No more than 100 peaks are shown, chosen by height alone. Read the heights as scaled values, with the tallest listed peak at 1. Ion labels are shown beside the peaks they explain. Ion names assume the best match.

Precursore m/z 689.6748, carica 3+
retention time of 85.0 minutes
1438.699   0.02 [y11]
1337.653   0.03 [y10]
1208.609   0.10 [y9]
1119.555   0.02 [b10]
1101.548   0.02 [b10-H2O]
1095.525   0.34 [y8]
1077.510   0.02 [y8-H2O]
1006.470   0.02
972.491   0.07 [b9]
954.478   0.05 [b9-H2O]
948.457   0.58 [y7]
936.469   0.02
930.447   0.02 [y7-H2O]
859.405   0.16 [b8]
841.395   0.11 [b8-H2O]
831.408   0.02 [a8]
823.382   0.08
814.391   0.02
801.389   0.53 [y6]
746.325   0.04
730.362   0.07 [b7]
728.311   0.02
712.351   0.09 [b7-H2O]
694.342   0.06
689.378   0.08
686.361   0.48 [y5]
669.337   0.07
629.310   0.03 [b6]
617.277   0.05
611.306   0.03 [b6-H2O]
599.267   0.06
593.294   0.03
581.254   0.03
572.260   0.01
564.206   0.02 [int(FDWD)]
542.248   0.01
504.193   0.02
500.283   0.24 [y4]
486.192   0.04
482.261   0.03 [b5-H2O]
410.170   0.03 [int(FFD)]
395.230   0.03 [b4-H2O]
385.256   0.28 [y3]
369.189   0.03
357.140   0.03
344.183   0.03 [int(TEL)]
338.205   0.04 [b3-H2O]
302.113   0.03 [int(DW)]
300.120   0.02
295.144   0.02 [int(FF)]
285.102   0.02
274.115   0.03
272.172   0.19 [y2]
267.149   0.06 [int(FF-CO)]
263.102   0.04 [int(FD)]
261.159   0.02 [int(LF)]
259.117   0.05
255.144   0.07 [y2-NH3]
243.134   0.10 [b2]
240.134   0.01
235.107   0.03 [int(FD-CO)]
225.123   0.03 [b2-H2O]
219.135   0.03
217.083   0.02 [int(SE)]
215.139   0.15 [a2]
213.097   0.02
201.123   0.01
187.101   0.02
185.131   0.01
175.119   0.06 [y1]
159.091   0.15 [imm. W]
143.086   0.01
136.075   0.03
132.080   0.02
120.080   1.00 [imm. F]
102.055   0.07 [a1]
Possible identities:
  ELLGSETELFFDWDLPR, near certain, 99%
Modifications: none
Intensity explained: 85%
Bonds covered: 12 of 16
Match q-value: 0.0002
Neutral mass: 2066.003 Da

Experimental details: Protease used: trypsin.